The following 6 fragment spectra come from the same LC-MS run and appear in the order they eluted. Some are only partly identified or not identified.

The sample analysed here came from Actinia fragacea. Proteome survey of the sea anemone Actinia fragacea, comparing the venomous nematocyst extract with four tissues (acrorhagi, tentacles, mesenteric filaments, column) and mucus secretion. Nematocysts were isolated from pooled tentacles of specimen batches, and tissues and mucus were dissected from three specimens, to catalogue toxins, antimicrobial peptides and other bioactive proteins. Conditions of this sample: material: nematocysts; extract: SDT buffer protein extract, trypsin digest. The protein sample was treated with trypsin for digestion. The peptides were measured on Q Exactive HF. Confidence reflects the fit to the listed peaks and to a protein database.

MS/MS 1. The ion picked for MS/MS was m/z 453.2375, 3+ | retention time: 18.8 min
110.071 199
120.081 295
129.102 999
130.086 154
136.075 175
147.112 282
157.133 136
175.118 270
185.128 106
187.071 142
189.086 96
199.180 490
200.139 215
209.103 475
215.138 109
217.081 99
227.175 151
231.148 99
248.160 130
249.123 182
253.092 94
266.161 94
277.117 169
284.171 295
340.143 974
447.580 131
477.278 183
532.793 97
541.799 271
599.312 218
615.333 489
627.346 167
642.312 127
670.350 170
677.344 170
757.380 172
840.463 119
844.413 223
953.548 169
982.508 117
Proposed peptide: unidentified

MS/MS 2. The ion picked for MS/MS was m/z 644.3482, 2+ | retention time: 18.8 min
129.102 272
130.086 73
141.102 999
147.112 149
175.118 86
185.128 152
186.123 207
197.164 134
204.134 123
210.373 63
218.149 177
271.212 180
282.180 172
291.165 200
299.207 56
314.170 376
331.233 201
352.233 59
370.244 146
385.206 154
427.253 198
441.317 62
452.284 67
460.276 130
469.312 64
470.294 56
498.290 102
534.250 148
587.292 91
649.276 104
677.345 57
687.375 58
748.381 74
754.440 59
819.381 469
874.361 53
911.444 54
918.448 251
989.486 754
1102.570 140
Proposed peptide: KAVAM[Oxidation]LNM[Oxidation]HIK (confidence 0.40); alternatively something unlisted (confidence 0.60)
Interpreted peaks:
y1-H2O 129.102
y1-NH3 130.086
y1 147.112
a3 271.212
b3-NH3 282.180
b3 299.207
b4-H2O 352.233
b4 370.244
y7 918.448
y8 989.486

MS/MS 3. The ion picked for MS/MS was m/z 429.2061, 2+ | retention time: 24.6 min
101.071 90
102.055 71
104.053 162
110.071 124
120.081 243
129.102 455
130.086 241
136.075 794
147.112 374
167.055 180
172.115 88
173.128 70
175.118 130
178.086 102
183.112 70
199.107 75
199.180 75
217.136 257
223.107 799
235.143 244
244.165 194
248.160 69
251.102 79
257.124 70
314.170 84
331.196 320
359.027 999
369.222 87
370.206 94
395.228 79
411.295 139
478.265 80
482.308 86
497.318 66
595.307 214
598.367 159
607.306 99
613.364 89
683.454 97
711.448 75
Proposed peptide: SYEFPSK (confidence 0.70); alternatively something unlisted (confidence 0.30)
Interpreted peaks:
immonium E 102.055
immonium F 120.081
y1-H2O 129.102
y1-NH3 130.086
immonium Y 136.075
y1 147.112
a2 223.107
b2 251.102
y3-NH3 314.170
y3 331.196
y4 478.265
y5 607.306

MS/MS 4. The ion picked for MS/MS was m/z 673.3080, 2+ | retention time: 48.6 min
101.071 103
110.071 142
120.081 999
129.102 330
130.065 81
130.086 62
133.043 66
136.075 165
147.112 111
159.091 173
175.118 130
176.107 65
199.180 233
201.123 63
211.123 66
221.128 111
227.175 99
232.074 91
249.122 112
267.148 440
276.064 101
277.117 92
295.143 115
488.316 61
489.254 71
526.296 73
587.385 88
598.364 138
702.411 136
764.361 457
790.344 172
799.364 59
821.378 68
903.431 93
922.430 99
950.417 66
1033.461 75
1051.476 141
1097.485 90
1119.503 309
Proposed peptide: FFEGTPPEMYK (confidence 0.80); alternatively something unlisted (confidence 0.20)
Interpreted peaks:
immonium F 120.081
y1-H2O 129.102
y1-NH3 130.086
immonium Y 136.075
y1 147.112
FE-CO internal 249.122
a2 267.148
FE internal 277.117
b2 295.143
y6 764.361
y8 922.430
y9-H2O 1033.461
y9 1051.476

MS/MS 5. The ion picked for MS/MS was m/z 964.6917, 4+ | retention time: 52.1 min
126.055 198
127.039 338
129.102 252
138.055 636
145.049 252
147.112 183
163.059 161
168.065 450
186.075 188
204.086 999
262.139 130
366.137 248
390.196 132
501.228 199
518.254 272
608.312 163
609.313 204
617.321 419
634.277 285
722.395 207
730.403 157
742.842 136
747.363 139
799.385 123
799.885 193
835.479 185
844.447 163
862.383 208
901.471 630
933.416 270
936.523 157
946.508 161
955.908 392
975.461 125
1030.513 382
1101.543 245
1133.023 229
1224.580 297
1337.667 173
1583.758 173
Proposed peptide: unknown

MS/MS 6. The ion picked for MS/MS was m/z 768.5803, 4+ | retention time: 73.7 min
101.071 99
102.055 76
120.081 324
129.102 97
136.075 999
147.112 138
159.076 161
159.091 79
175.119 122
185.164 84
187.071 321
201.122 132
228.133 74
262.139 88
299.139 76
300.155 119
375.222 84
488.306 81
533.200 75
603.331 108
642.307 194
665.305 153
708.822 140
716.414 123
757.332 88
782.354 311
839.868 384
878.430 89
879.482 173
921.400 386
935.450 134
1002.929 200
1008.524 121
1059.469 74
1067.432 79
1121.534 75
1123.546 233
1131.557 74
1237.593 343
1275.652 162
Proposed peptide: unassigned